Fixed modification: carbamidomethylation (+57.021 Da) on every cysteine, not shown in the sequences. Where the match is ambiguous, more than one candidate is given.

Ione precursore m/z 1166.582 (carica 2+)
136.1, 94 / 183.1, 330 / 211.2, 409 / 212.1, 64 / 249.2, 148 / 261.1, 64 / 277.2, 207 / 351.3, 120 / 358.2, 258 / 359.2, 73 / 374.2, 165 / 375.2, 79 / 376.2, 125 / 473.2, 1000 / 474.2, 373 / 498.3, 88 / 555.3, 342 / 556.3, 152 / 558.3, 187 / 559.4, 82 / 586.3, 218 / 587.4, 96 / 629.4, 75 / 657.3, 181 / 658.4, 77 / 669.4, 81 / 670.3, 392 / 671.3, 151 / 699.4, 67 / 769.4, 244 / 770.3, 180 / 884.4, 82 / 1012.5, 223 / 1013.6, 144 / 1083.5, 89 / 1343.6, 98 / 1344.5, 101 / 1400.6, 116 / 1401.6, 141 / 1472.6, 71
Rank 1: LYPLFDIAGPYAGADVNGFGFK (90%)
Explained intensity: 19%
Cleavages seen: 6 of 21
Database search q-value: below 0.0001
From protein: Putative tail sheath protein (SPN3US_0256, G5DEZ9)
Position in protein: 182-203
Species: Salmonella phage
Observed mass: 2331.149 Da
Stretches of unproven order: L1-Y2, L4-V16, G20-K22
Assigned peaks:
555.3,y5
277.2,b2
374.2,b3
556.3,y5 M+1
249.2,a2
351.3,y3
136.1,Y immonium
498.3,y4
669.4,y6

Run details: In terms of species, the sample is from Salmonella phage SPN3US. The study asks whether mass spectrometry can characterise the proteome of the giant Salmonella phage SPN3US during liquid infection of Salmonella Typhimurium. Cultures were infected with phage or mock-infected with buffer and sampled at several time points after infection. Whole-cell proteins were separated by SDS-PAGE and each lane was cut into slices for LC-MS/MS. The sample: material: cells; medium: M9CA medium with glucose. Protease: trypsin. The mass spectrometer used for acquisition was Orbitrap Fusion Lumos. The fragment scans are low resolution (about ±0.5 m/z).